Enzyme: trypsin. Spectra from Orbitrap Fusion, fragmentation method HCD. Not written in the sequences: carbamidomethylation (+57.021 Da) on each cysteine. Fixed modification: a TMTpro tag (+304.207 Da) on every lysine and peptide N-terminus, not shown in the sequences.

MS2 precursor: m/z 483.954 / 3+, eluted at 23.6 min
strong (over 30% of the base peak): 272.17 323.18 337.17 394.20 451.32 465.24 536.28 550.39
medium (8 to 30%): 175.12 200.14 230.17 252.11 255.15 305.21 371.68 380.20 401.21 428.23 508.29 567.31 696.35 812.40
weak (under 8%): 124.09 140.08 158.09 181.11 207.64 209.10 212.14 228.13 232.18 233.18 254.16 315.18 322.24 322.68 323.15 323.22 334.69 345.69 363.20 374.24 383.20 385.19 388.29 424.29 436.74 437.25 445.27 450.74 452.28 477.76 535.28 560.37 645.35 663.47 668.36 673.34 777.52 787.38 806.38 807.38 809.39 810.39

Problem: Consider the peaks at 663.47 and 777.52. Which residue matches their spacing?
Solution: The observed gap, 114.05, agrees with the residue mass of asparagine (N), 114.04.

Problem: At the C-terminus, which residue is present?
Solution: Lysine, K.

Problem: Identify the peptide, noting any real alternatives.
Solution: CAHNIVK
Confidence in the match: 99%

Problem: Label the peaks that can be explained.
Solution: 451.32 = y1 | 550.39 = y2 | 663.47 = y3 | 777.52 = y4 | 465.24 = b1 | 536.28 = b2 | 673.34 = b3 | 337.17 = b3^2+ | 787.38 = b4 | 394.20 = b4^2+ | 450.74 = b5^2+ | 385.19 = b4-H2O^2+ | 437.25 = a1 | 508.29 = a2 | 645.35 = a3 | 181.11 = AH-CO internal | 200.14 = NI-CO internal | 209.10 = AH internal | 228.13 = NI internal | 252.11 = HN internal | 323.15 = AHN internal | 305.21 = cleaved tag

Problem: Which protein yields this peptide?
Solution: WD repeat and FYVE domain-containing protein 3 (Wdfy3, A0A8I6A7K7), residues 575 to 581; it is shared, with other genes numbering 1.

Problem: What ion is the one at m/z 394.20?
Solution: The ion observed at m/z 394.20 is b4^2+. It represents the first 4 residues (CAHN), charge 2+.

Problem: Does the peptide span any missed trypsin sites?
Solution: No missed cleavages.

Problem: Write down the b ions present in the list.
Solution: b1, b2, b3, b4 and b5.